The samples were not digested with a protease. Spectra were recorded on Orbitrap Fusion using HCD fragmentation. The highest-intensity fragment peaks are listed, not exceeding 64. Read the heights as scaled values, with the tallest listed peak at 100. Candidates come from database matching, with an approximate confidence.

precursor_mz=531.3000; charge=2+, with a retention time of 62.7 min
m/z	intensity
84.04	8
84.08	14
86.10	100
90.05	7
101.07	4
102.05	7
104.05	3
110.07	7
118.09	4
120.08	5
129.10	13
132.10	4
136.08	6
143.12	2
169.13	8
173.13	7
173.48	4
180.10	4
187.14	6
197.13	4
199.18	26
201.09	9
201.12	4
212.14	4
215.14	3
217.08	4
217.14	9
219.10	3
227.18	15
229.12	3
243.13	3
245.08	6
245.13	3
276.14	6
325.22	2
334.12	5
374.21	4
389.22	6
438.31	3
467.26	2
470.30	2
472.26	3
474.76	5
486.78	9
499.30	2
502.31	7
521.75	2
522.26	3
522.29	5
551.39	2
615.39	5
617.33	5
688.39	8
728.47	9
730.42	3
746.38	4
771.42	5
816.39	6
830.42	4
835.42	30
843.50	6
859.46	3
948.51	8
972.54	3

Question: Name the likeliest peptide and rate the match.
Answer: ILM[Oxidation]KLLDEA - 99%

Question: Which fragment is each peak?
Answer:
ion	m/z
imm(L/I)	86.10
y7+	835.42
a2+	199.18
b2+	227.18
imm(K-NH3)	84.08
y2-H2O+	201.09
b6+	728.47
b8++	486.78
y6+	688.39
imm(E-H2O)	84.04
y8+	948.51
y1+	90.05
imm(E)	102.05
b4+	502.31
int. DE	245.08
int. M[Oxidation]K	276.14
int. LM[Oxidation]K	389.22
b7+	843.50
y7-CH4SO+	771.42
b5+	615.39
y3+	334.12
y8++	474.76
prec-H2O++	522.29
int. DE-CO	217.08
b3+	374.21
int. LD-CO	201.12
y2+	219.10
b4-CH4SO+	438.31
imm(M)	104.05
int. LD	229.12
b8+	972.54
b5-CH4SO+	551.39
int. KLLD	470.30
prec-CH4SO++	499.30

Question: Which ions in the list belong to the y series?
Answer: y1, y2, y3, y6, y7 and y8.

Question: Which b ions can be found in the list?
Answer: b2, b3, b4, b5, b6, b7 and b8.

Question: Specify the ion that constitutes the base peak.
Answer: m/z 86.10 corresponds to imm(L/I), i.e. the immonium ion of leucine or isoleucine.

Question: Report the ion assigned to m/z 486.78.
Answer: m/z: 486.78 | Ion: b8++ | Description: the first 8 residues (ILMKLLDE), charge 2+